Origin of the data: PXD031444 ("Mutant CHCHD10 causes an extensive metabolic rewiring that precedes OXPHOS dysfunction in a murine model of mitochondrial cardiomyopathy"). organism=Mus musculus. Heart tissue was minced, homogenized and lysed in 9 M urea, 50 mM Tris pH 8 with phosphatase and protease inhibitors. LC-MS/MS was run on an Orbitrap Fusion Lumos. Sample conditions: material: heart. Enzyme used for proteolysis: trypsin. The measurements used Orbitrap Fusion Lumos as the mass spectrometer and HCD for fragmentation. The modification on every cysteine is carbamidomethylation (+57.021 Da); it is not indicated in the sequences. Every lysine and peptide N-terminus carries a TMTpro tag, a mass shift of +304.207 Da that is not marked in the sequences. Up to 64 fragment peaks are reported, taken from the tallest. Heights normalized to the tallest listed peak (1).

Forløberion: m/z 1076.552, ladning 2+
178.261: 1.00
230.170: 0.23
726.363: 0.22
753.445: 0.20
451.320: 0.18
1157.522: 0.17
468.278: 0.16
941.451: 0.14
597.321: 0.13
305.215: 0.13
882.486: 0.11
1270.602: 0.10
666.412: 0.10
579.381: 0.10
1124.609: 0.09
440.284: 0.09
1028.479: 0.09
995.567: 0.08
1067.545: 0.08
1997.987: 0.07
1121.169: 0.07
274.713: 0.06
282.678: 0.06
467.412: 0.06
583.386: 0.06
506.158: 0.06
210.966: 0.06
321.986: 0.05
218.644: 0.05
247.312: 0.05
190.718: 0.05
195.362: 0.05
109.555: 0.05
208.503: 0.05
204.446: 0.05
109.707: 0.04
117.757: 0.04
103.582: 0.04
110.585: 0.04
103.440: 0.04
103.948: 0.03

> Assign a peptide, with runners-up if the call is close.
#1 YEESQSELESSQK (prob. 99%)

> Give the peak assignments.
- y1, 451.32
- y2, 579.38
- y3, 666.41
- y4, 753.45
- y5, 882.49
- y6, 995.57
- y7, 1124.61
- b1, 468.28
- b2, 597.32
- b3, 726.36
- b5, 941.45
- b6, 1028.48
- b7, 1157.52
- b8, 1270.60
- a1, 440.28
- parent-18(2+), 1067.55
- cleaved tag, 305.22

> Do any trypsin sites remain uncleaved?
Missed sites: 0.